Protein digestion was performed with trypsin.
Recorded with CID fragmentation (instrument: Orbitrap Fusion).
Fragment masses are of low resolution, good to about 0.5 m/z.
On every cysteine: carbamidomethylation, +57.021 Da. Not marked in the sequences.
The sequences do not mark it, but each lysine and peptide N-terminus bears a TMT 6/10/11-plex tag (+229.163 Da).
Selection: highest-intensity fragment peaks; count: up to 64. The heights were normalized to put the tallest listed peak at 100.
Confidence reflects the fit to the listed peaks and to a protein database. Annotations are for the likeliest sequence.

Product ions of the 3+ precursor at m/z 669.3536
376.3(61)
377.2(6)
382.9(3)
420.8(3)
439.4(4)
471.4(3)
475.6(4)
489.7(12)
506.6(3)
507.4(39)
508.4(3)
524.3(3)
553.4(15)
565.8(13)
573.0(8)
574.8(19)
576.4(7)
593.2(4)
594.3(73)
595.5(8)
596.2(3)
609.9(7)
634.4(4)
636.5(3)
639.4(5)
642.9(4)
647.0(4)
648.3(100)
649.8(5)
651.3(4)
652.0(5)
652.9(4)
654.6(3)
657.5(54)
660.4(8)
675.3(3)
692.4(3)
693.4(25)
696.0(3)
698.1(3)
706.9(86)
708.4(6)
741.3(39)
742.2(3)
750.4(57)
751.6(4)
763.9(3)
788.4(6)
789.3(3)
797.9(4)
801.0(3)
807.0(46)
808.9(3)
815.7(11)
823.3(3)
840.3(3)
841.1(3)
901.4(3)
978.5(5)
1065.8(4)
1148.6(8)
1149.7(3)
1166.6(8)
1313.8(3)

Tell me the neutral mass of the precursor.
Neutral mass = 3 × (m/z − 1.00728) = 2005.039 Da.

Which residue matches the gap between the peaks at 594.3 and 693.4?
Difference 99.1, in line with valine (V) (residue mass 99.1).

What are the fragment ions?
376.3 [y1], 507.4 [y2], 594.3 [y3], 693.4 [y4], 420.8 [y5++], 471.4 [y6++], 978.5 [b6], 489.7 [b6++], 1166.6 [b8], 1313.8 [b9], 657.5 [b9++], 706.9 [b10++], 750.4 [b11++], 815.7 [b12++], 576.4 [y3-H2O], 1148.6 [b8-H2O], 574.8 [b8-H2O++], 648.3 [b9-H2O++], 741.3 [b11-H2O++], 807.0 [b12-H2O++], 377.2 [y1 M+1], 508.4 [y2 M+1], 595.5 [y3 M+1], 1149.7 [b8-H2O M+1]

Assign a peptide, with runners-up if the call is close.
WLGDNYSTFVSMK
Est. probability: 99%

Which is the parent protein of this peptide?
Maltase (PAPYR_2976, A0ABQ8UVG1), residues 558 to 570.